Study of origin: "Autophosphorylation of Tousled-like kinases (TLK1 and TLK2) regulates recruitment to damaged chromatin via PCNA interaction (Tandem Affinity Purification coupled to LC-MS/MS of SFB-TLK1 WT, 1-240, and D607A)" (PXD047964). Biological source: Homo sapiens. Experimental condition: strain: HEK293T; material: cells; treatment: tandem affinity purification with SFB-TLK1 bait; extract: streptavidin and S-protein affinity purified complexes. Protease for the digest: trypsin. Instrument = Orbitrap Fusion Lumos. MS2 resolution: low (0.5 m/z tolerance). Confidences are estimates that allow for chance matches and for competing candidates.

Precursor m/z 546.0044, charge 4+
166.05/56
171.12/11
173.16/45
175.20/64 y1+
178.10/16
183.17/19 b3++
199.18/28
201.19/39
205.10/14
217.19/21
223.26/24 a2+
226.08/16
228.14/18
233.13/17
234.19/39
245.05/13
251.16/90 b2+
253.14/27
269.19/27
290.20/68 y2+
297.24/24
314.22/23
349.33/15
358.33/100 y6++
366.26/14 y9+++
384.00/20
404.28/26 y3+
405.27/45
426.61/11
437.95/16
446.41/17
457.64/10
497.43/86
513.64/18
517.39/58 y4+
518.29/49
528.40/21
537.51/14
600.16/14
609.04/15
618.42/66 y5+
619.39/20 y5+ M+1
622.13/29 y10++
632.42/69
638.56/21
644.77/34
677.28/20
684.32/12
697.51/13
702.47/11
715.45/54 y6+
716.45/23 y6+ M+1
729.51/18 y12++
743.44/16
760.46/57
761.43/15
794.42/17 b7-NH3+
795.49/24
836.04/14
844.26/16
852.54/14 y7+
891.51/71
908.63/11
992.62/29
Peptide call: IHNEDN[Deamidated]SQFKDHPTLNDR
Posterior probability: 0.50
Not ruled out: IHN[Deamidated]EDNSQFKDHPTLNDR 0.25; IHNEDNSQ[Deamidated]FKDHPTLNDR 0.15
From protein: Serine/threonine-protein kinase tousled-like 2 (TLK2, Q86UE8); Species: Homo sapiens